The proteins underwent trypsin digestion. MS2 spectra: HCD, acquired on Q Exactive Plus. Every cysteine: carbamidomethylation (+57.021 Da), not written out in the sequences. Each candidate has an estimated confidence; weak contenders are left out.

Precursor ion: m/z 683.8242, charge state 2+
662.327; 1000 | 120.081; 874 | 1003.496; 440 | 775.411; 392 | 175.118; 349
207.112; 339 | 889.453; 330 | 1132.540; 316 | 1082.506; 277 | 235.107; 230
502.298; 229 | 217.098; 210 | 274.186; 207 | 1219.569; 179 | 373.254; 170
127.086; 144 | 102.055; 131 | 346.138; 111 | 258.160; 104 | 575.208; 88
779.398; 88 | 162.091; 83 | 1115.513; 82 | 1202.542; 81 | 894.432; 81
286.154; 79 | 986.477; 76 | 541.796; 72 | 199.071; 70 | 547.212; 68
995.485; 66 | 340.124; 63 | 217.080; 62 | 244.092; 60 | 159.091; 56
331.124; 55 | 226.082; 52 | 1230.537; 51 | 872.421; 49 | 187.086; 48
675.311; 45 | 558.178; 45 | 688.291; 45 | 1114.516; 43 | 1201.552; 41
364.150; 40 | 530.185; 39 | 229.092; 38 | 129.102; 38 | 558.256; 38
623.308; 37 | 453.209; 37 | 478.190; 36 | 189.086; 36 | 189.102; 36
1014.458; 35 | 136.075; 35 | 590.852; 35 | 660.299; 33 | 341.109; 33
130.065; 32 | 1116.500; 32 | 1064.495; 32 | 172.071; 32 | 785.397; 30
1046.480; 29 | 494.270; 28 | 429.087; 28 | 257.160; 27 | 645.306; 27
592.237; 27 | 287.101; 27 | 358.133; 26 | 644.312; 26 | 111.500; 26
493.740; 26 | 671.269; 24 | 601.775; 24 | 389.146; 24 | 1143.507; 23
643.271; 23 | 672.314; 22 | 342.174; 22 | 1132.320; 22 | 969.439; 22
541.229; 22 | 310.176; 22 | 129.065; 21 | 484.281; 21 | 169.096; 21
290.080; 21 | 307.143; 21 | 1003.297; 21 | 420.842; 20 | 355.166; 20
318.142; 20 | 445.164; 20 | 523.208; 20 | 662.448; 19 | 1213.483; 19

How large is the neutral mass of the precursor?
Applying (m/z − 1.00728) × 2 yields 1365.634 Da.

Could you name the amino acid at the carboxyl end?
Arginine, i.e. R.

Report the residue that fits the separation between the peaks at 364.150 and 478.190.
The peaks are 114.040 apart, matching asparagine (N) with residue mass 114.043.

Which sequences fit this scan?
* FSENNLCEVVR - 99%

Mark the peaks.
immonium E at 102.055, immonium F at 120.081, y1 at 175.118, internal-SE-CO at 189.086, internal-SE-H2O at 199.071, a2 at 207.112, internal-SE at 217.080, b2-H2O at 217.098, internal-EN-H2O at 226.082, internal-NN at 229.092, b2 at 235.107, internal-EN at 244.092, y2-NH3 at 257.160, y2 at 274.186, internal-CE at 290.080, internal-SEN at 331.124, internal-ENN-H2O at 340.124, internal-NNL at 342.174, b3-H2O at 346.138, internal-ENN at 358.133, b3 at 364.150, y3 at 373.254, internal-CEV at 389.146, internal-SENN at 445.164, b4 at 478.190, y8-NH3^2+ at 493.740, y4 at 502.298, y9-NH3^2+ at 558.256, b5-NH3 at 575.208, b5 at 592.237, y10-NH3^2+ at 601.775, y5-H2O at 644.312, y5-NH3 at 645.306, y5 at 662.327, precursor-NH3^2+ at 675.311, b6-NH3 at 688.291, y6 at 775.411, y7-NH3 at 872.421, y7 at 889.453, y8-NH3 at 986.477, y8 at 1003.496, y9-NH3 at 1115.513, y9 at 1132.540, y10-H2O at 1201.552, y10-NH3 at 1202.542, y10 at 1219.569

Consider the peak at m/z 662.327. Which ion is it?
m/z 662.327 represents y5, namely the last 5 residues (CEVVR), charge 1+.

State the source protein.
phenylalanine--tRNA ligase (AXG93_4102s1080, A0A176VW54), residues 384 to 394.